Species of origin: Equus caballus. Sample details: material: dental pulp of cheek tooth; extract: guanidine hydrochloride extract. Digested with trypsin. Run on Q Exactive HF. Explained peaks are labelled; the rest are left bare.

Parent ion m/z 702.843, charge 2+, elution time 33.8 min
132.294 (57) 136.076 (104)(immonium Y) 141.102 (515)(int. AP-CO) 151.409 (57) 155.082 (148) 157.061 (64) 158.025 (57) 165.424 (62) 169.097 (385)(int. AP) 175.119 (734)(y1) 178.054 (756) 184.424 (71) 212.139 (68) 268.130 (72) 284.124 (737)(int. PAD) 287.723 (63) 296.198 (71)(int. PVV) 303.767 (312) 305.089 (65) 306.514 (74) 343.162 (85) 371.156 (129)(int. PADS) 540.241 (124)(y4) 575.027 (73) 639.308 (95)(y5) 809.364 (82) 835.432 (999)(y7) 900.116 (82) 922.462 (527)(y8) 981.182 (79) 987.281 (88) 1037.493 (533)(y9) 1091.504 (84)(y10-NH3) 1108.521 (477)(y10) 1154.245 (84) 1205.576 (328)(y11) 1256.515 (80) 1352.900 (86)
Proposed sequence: GAAPADSPVVYSDR
Assignment confidence: 0.99
Could also be: nothing close
Mods: none
Formula: C60H93N17O22
Protein: LIM and cysteine-rich domains protein 1 (LMCD1, A0A9L0SPP5)
Residues: 269-282
Taxon: Equus caballus
Precursor neutral mass: 1403.671 Da